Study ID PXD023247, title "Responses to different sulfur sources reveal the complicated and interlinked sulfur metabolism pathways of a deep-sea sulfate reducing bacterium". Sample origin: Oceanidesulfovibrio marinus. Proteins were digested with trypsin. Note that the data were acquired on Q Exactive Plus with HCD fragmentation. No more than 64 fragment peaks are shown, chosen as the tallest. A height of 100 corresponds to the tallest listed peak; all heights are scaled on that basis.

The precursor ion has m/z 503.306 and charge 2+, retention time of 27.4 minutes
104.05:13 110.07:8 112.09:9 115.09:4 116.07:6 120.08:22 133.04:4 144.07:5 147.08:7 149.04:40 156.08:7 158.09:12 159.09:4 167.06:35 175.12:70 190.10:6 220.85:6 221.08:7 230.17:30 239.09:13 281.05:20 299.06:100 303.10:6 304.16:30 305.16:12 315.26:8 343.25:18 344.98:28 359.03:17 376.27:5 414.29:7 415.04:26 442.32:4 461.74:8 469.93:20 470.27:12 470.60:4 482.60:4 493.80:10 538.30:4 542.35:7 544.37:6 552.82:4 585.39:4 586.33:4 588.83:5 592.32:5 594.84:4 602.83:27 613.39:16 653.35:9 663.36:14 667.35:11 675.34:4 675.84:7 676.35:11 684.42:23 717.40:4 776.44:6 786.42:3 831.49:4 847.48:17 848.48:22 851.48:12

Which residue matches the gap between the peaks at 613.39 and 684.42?
Difference 71.03, in line with alanine (A) (residue mass 71.04).

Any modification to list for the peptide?
Yes. Modification(s): a TMT 6/10/11-plex tag on the N-terminus.

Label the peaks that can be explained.
- 175.12: y1
- 230.17: intact tag
- 684.42: b6
- 120.08: imm. F
- 343.25: b1
- 613.39: b5
- 663.36: y7
- 158.09: y1-NH3
- 305.16: y2-NH3
- 112.09: imm. R-NH3
- 315.26: a1
- 414.29: b2
- 542.35: b4
- 592.32: y6
- 831.49: b7
- 585.39: a5

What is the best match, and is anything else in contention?
[+229.1629]-LAAGAAFR
Estimated probability: 0.99

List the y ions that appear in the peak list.
y1, y6 and y7.

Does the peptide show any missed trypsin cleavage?
Count: 0.